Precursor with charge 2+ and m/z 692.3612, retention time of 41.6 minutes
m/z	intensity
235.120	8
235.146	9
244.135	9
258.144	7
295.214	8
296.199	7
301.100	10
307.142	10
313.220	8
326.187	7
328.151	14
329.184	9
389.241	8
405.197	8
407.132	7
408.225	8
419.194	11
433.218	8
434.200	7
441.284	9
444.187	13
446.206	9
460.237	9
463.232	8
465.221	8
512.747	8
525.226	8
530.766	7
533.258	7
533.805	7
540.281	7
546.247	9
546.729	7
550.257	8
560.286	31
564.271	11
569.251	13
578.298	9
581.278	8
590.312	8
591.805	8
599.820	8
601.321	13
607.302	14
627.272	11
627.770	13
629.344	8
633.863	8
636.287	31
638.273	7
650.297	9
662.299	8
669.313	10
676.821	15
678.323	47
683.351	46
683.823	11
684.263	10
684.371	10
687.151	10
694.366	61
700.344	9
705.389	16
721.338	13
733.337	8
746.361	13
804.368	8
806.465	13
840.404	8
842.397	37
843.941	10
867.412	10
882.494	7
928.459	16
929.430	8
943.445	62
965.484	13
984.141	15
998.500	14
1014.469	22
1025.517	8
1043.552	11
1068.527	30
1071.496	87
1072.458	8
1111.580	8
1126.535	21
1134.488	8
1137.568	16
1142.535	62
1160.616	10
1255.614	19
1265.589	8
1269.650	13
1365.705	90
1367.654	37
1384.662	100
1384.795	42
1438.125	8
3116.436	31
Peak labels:
* 295.21 = b3-18
* 296.20 = b3-17
* 313.22 = b3
* 441.28 = b5
* 662.30 = y5-17
* 683.35 = parent-18^2
* 705.39 = b7
* 842.40 = y6
* 943.45 = y7
* 965.48 = b9
* 1014.47 = y8
* 1071.50 = y9
* 1142.54 = y10
* 1255.61 = y11
ID: KLAGATYMEIMR (99%)
Calculated mass: 1382.7050 Da; Explained intensity: 25%; Backbone bonds with an ion: 8 of 11; Stretches of unproven order: M8-E9, I10-R12

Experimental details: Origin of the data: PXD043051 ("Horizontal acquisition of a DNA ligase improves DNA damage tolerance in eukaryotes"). Material from Adineta vaga was analysed. Recorded for this sample: material: whole animal soluble protein extract. The proteins were cleaved with trypsin. The mass spectrometer used for acquisition was timsTOF Pro.